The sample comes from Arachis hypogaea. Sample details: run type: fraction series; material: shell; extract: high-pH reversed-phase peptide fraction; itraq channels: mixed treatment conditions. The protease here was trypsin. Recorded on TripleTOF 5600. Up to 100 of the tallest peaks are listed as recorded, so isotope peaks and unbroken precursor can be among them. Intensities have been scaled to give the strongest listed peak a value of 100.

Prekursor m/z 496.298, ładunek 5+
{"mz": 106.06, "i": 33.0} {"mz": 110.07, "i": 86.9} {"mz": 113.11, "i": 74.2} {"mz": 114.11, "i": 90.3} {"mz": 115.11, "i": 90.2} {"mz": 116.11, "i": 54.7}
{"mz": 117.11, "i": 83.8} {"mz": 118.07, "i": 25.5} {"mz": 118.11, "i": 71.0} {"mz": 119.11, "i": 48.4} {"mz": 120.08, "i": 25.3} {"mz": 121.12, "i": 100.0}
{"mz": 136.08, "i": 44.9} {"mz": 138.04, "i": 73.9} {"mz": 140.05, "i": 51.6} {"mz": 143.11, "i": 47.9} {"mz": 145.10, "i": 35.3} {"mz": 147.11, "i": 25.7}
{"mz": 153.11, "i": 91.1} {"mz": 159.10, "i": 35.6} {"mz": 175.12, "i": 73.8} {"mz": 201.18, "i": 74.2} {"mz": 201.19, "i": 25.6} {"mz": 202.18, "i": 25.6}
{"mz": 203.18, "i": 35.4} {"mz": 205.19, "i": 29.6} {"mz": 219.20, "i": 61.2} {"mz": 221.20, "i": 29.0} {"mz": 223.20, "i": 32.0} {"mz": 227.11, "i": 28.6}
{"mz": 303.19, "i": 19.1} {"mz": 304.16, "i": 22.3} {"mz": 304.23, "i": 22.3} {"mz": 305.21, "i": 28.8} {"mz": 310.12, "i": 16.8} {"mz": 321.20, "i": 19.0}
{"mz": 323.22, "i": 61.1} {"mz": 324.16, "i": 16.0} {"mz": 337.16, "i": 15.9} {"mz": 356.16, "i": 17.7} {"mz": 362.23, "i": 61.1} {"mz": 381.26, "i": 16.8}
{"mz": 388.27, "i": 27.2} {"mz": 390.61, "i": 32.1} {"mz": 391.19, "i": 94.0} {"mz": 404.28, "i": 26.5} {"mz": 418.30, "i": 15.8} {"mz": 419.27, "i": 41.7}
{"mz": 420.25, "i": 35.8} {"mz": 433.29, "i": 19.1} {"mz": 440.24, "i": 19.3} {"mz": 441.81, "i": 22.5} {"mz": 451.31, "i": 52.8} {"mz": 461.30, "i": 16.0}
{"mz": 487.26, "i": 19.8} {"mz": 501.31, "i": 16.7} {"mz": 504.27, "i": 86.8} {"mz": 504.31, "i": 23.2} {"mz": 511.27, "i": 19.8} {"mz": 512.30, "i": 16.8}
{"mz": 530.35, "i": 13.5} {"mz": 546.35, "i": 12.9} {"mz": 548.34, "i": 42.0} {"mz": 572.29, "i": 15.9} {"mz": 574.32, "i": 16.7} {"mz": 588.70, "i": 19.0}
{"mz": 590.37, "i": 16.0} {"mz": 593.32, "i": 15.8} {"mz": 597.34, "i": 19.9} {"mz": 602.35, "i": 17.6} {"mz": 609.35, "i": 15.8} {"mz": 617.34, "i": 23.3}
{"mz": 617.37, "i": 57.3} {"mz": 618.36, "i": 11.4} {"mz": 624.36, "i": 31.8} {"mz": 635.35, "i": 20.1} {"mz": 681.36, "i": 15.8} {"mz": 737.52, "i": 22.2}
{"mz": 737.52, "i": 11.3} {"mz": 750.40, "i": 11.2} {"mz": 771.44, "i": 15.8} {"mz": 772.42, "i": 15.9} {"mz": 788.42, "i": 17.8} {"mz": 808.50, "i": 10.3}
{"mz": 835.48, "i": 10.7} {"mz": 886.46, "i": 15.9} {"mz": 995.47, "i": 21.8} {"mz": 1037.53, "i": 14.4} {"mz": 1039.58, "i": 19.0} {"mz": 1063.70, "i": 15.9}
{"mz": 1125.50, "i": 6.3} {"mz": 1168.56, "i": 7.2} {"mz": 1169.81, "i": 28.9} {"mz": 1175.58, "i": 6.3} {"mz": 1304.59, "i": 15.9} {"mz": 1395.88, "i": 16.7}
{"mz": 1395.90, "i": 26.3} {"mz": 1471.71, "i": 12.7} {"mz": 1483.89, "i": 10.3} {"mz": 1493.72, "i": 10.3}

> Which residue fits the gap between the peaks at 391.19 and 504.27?
The spacing of 113.08 matches leucine or isoleucine (L/I), whose residue mass is 113.08.

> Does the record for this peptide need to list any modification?
Yes: an iTRAQ 8-plex tag on the N-terminus, an iTRAQ 8-plex tag on K1 and an iTRAQ 8-plex tag on K2.

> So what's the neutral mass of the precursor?
2476.454 Da; that is (m/z − 1.00728) times 5.

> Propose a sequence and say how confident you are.
[+304.2054]-K[+304.2054]K[+304.2054]PEPVDGPLLSER, very strong, 99%

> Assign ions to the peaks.
113.11 [reporter ion], 114.11 [reporter ion], 115.11 [reporter ion], 116.11 [reporter ion], 117.11 [reporter ion], 118.11 [reporter ion], 119.11 [reporter ion], 121.12 [reporter ion], 175.12 [y1], 304.16 [y2], 305.21 [cleaved tag], 324.16 [int. PEP], 390.61 [b2^3], 391.19 [y3], 504.27 [y4], 588.70 [b8^3], 617.37 [y5], 618.36 [y5 isotope], 737.52 [b1], 771.44 [y7], 886.46 [y8], 1169.81 [b2], 1395.90 [b4]

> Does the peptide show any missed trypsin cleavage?
1: after K1.